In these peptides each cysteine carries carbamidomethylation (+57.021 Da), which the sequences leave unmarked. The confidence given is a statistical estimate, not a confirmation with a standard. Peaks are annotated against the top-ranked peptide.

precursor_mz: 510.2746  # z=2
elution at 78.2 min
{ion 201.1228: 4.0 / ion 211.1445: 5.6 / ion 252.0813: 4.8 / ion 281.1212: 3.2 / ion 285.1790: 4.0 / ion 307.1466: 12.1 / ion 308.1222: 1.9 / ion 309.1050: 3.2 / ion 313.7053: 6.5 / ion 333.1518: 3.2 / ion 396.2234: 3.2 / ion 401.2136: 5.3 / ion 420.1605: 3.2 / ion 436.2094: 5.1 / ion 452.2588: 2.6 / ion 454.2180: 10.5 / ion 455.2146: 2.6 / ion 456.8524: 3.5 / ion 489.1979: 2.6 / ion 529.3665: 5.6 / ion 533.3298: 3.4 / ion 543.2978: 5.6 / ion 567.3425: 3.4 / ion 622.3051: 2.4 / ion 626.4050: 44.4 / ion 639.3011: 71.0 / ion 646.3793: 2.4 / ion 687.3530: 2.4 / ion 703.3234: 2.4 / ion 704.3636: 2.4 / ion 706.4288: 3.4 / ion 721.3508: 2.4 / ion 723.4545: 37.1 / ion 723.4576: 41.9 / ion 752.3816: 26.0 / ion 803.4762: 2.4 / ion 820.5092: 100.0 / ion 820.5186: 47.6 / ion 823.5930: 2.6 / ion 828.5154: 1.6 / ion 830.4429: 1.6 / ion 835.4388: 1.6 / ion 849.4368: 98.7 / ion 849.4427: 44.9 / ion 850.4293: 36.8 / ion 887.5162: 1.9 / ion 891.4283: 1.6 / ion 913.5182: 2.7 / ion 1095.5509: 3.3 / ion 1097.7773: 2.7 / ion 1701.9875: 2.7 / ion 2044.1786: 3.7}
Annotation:
- 307.1466: y2 +CK
- 454.2180: y3 +F
- 639.3011: y5 +GQ
- 752.3816: y6 +I
- 849.4368: y7 +P
- 543.2978: int PIGQF
Ranking: {"GIPIGQFCK": "99%"}
Modifications: only the fixed ones
Chemical formula: C46H74N12O12S
Calculated monoisotopic mass: 1018.5270 Da
Mass error: +7.5 ppm
Intensity explained: 32%
Bond coverage: 5 of 8
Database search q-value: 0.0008
Observed mass: 1018.535 Da

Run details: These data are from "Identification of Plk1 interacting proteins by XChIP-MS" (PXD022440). The sample material stems from Xenopus laevis. Cleavage enzyme: trypsin. The mass spectrometer used for acquisition was TripleTOF 4600.